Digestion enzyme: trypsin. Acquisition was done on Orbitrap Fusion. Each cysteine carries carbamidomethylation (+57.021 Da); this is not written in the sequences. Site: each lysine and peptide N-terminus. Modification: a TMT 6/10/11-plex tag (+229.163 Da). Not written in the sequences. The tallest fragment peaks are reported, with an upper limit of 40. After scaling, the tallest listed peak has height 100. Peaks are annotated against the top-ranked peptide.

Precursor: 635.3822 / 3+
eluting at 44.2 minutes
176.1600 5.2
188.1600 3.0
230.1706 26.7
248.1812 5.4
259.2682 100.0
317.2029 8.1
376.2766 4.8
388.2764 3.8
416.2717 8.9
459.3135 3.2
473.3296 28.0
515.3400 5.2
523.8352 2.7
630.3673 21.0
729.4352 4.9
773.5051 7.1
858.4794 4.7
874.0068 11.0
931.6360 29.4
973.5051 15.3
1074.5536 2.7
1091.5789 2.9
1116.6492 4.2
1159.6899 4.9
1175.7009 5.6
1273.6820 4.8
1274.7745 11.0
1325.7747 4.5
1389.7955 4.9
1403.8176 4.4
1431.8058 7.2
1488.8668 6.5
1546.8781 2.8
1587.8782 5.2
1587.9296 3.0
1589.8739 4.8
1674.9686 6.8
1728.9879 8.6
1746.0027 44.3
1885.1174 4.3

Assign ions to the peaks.
931.6360 y4+, 473.3296 y2+, 230.1706 tag ion, 630.3673 b4+, 973.5051 b7+, 1274.7745 y7+, 416.2717 b2+, 317.2029 b1+, 1431.8058 b9+, 1488.8668 y9+, 1175.7009 y6+, 515.3400 b3+, 729.4352 b5+, 1389.7955 y8+, 376.2766 y1+, 858.4794 b6+, 1403.8176 a9+, 388.2764 a2+, 459.3135 int(TK), 1587.9296 y10+, 523.8352 y5++, 1074.5536 b8+

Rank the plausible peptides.
SVVDVEDTKPK (almost certain)